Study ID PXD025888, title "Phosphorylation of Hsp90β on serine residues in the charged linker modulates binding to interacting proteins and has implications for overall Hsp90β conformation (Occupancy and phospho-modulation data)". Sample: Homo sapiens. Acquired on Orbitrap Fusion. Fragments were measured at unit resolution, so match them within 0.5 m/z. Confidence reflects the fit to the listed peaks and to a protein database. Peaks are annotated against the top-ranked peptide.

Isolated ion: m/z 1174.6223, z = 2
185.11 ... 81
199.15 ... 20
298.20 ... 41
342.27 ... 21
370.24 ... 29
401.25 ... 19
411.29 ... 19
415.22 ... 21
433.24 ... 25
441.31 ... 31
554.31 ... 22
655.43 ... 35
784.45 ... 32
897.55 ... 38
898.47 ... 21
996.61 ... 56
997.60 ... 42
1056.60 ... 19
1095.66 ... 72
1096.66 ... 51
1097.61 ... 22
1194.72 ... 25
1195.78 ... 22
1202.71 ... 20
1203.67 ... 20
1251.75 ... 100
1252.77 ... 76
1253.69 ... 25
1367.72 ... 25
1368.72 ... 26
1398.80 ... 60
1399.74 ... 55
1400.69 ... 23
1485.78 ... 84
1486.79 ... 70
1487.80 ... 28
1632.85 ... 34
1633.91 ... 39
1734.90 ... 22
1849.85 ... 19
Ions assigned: 185.11 = y1 or b2, 370.24 = y3, 441.31 = y4, 554.31 = y5, 655.43 = y6, 784.45 = y7, 897.55 = y8, 898.47 = y8+i, 996.61 = y9, 997.60 = y9+i, 1095.66 = y10, 1096.66 = y10+i, 1194.72 = y11, 1195.78 = y11+i, 1251.75 = y12, 1252.77 = y12+i, 1398.80 = y13, 1399.74 = y13+i, 1485.78 = y14, 1486.79 = y14+i, 1632.85 = y15, 1633.91 = y15+i
Putative IDs: {"LAVDTDTFSFGVVVLETLAGQR(+10.01)": "99%"}
Mods: a heavy SILAC label on R22
Chemical formula: C99[13C]6H168N22[15N]4O34
Monoisotopic mass: 2347.2299 Da
Precursor mass error: +0.1 ppm
Cleavages seen: 13 of 21
Protein's organism: Homo sapiens
Order taken from the database: L1-T7, G20-R22